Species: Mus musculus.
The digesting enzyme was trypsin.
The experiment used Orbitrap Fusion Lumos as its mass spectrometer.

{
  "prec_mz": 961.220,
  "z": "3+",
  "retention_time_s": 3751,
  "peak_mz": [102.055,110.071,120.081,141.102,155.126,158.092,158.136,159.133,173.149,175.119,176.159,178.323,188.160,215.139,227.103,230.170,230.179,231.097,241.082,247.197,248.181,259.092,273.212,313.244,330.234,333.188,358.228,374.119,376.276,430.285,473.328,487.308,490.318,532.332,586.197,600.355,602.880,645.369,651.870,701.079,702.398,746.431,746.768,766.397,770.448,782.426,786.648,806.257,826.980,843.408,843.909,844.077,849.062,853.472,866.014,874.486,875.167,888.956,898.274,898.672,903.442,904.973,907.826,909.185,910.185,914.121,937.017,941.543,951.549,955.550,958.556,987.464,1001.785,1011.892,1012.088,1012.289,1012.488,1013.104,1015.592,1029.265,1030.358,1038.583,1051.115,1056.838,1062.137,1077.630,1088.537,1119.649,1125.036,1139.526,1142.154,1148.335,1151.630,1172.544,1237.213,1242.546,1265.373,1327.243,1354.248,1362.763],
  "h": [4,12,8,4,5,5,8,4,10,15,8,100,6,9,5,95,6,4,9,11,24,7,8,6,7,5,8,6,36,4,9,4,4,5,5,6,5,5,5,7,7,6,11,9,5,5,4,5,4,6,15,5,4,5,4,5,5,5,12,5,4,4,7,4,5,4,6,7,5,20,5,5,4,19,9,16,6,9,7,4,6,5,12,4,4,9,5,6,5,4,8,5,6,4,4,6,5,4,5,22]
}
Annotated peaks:
175.119: y1 +R
333.188: y3 +SA
645.369: y6 +ALQ
782.426: y7 +H
1151.630: y11
358.228: b1 +(+229.16)-Q
600.355: b3 +LE
651.870: b7^2
866.014: b9^2 +AK(+229.16)
958.556: b11^2 +NA
158.092: y1-17
746.431: y12-17^2
330.234: a1
955.550: precursor-17^3
102.055: E immonium
110.071: H immonium
230.170: tag ion
Peptide call: (+229.16)-QLEEESK(+229.16)AK(+229.16)NALAHALQSAR 90%
Formula: C116[13C]12H216N33[15N]3O38
Monoisotopic mass: 2880.6390 Da
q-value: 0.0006
Precursor neutral mass: 2880.638 Da